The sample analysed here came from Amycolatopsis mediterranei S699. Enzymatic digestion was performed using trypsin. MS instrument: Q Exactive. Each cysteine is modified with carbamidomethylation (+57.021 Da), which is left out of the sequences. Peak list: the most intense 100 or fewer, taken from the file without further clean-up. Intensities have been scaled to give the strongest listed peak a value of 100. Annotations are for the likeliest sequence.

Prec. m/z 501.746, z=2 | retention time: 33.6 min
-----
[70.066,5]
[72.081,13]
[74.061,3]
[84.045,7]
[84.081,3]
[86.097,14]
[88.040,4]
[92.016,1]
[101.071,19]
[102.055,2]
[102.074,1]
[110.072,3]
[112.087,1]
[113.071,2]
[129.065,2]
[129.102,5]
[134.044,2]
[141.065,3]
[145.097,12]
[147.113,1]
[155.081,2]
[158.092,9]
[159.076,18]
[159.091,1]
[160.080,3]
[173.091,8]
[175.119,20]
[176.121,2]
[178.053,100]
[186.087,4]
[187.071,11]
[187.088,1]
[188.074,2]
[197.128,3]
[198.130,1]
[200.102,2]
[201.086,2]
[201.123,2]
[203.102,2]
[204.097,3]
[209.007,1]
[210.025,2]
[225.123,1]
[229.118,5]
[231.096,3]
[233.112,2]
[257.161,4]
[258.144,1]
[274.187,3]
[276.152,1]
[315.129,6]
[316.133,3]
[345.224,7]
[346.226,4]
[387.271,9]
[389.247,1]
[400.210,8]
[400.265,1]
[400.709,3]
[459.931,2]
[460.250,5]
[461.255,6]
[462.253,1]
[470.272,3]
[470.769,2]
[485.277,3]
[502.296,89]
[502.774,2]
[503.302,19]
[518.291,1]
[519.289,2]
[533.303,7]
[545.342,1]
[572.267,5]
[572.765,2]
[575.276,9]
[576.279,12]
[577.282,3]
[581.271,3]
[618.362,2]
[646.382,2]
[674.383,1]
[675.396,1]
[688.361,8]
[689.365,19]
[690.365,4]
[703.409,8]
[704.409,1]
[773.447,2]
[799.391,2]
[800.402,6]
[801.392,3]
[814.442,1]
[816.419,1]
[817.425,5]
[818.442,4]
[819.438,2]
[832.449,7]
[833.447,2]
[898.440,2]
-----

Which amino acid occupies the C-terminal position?
R (arginine).

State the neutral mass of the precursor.
The calculation (m/z − 1.00728) × 2 returns 1001.477 Da.

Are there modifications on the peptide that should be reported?
None.

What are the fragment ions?
y1 +R at 175.12 | y2 +V at 274.19 | y3 +A at 345.22 | y4 +D at 460.25 | y5 +D at 575.28 | y6 +L at 688.36 | y7 +Q at 816.42 | b2 +DA at 187.07 | b3 +Q at 315.13 | y1-NH3 at 158.09 | y2-NH3 at 257.16 | y7-NH3 at 799.39 | a1 at 88.04 | a2 at 159.08 | imm(V) at 72.08 | imm(Q-NH3) at 84.05 | imm(L/I) at 86.10 | imm(Q) at 101.07 | imm(R-NH3) at 112.09 | imm(Q)+i at 102.07 | a2+i at 160.08 | y1+i at 176.12 | b2+i at 188.07 | b3+i at 316.13

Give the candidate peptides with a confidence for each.
DAQLDDAVR, secure, 99%

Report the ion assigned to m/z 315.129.
mz=315.129; ion=b3; description=the first 3 residues (DAQ), charge 1+

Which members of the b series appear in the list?
b2 and b3.

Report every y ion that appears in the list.
y1, y2, y3, y4, y5, y6 and y7.